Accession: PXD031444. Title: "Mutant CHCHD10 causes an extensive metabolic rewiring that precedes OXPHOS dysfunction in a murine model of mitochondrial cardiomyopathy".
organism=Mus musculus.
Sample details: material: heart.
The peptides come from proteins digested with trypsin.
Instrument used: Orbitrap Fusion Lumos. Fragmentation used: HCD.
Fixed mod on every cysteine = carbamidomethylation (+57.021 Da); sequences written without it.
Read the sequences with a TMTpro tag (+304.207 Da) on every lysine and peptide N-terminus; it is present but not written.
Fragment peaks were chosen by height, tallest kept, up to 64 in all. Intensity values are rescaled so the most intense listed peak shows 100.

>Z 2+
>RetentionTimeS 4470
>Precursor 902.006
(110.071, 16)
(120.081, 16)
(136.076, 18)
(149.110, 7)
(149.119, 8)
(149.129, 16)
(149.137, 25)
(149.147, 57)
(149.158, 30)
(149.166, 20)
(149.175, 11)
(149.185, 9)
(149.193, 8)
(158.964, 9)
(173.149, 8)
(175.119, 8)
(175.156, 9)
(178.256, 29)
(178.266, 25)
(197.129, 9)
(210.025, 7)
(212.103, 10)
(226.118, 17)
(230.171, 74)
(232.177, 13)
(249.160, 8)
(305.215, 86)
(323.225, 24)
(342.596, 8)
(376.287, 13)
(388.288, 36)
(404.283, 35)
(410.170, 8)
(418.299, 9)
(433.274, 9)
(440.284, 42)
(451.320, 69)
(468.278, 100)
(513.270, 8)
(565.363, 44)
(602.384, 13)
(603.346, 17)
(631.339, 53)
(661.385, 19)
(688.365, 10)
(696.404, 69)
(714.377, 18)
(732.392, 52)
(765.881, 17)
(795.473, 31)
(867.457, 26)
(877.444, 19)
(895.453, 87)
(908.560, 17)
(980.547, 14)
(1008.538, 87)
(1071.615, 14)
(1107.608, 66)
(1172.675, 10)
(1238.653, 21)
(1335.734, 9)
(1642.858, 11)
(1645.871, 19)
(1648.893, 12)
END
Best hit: YYTYLVMNK
Confidence: firm
Monoisotopic mass: 1801.9934 Da | Share of listed intensity explained: 58% | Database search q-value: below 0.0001 | From protein: Complement C3 (C3, P01027) | Species: Mus musculus
Labelled peaks: 468.278: b_1 | 1008.538: b_5 | 895.453: b_4 | 305.215: cleaved tag | 696.404: y_3 | 451.320: y_1 | 1107.608: b_6 | 631.339: b_2 | 732.392: b_3 | 565.363: y_2 | 440.284: a_1 | 795.473: y_4 | 867.457: a_4 | 1238.653: b_7 | 877.444: b_4-18 | 714.377: b_3-18 | 136.076: imm. Y | 908.560: y_5 | 603.346: a_2 | 1071.615: y_6 | 980.547: a_5 | 1172.675: y_7 | 1335.734: y_8